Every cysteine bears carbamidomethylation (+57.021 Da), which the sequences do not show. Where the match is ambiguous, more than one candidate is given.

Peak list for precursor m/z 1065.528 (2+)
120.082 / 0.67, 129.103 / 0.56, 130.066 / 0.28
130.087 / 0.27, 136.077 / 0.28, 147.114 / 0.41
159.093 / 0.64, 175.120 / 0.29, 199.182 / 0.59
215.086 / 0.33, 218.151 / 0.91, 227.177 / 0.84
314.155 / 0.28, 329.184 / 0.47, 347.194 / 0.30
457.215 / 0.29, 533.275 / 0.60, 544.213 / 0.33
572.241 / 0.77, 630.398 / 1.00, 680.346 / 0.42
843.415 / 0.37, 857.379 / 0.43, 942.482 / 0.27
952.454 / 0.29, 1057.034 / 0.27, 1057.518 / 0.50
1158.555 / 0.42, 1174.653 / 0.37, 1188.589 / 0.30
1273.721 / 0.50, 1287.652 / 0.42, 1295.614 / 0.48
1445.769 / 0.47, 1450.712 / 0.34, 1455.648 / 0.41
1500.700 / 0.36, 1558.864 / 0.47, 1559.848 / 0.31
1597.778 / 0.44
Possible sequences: {"ILFTSLCHTDVYFWEAK": "high"}
Mods: only the fixed ones | Intensity explained: 62% | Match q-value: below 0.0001
Peak labels:
120.082 / 0.67 "imm. F", 129.103 / 0.56 "y1-H2O+", 130.066 / 0.28 "unknown"
130.087 / 0.27 "y1-NH3+", 136.077 / 0.28 "imm. Y", 147.114 / 0.41 "y1+"
159.093 / 0.64 "imm. W", 175.120 / 0.29 "unknown", 199.182 / 0.59 "a2+"
215.086 / 0.33 "unknown", 218.151 / 0.91 "y2+", 227.177 / 0.84 "b2+"
314.155 / 0.28 "unknown", 329.184 / 0.47 "y3-H2O+", 347.194 / 0.30 "y3+"
457.215 / 0.29 "unknown", 533.275 / 0.60 "y4+", 544.213 / 0.33 "unknown"
572.241 / 0.77 "unknown", 630.398 / 1.00 "unknown", 680.346 / 0.42 "y5+"
843.415 / 0.37 "y6+", 857.379 / 0.43 "unknown", 942.482 / 0.27 "y7+"
952.454 / 0.29 "y15++", 1057.034 / 0.27 "unknown", 1057.518 / 0.50 "y8+"
1158.555 / 0.42 "y9+", 1174.653 / 0.37 "unknown", 1188.589 / 0.30 "b10+"
1273.721 / 0.50 "unknown", 1287.652 / 0.42 "b11+", 1295.614 / 0.48 "y10+"
1445.769 / 0.47 "unknown", 1450.712 / 0.34 "b12+", 1455.648 / 0.41 "y11+"
1500.700 / 0.36 "unknown", 1558.864 / 0.47 "unknown", 1559.848 / 0.31 "unknown"
1597.778 / 0.44 "b13+"

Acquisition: The material is from Arabidopsis thaliana. Sample conditions: strain: Col-0; genotype: wild type; material: seedlings (cotyledons); treatment: lincomycin; time: 6 days after sowing; extract: soluble protein fraction. Proteins were subjected to digestion with trypsin. The instrument in this experiment was Q Exactive.